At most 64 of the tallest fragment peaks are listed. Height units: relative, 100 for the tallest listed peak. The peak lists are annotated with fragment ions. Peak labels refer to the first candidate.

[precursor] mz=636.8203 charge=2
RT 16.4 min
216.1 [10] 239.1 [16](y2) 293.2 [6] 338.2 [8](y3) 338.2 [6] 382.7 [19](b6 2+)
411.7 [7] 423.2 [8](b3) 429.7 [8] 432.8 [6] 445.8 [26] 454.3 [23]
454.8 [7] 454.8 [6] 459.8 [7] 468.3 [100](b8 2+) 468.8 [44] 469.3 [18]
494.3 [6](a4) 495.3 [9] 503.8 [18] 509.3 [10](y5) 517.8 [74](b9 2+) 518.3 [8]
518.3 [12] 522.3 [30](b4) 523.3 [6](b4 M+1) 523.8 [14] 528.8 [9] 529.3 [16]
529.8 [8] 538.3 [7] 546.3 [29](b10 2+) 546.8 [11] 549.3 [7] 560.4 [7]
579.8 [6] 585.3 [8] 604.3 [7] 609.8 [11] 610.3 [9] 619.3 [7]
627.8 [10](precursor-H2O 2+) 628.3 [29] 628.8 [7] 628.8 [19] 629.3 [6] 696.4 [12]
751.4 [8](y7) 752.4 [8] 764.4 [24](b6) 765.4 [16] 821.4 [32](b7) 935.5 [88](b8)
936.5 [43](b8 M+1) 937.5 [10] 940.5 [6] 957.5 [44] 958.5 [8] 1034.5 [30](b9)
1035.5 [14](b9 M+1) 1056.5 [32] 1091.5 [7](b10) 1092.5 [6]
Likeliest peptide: RHEVLEGNVGY
Est. probability: 99%
Elemental formula: C55H85N17O18; Precursor mass error: +0.2 ppm; Bonds covered: 7 of 10; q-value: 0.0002; Organism: Homo sapiens; Observed mass: 1271.626 Da; Stretches of unproven order: R1-E3, L5-E6

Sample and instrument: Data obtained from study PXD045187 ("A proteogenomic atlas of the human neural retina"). Sample: Homo sapiens. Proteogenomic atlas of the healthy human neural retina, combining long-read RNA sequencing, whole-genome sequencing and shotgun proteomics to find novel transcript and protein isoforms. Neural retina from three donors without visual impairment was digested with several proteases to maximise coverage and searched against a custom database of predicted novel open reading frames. Proteins were subjected to digestion with chymotrypsin. Which instrument? timsTOF Pro 2. Fragment masses are of low resolution, good to about 0.5 m/z.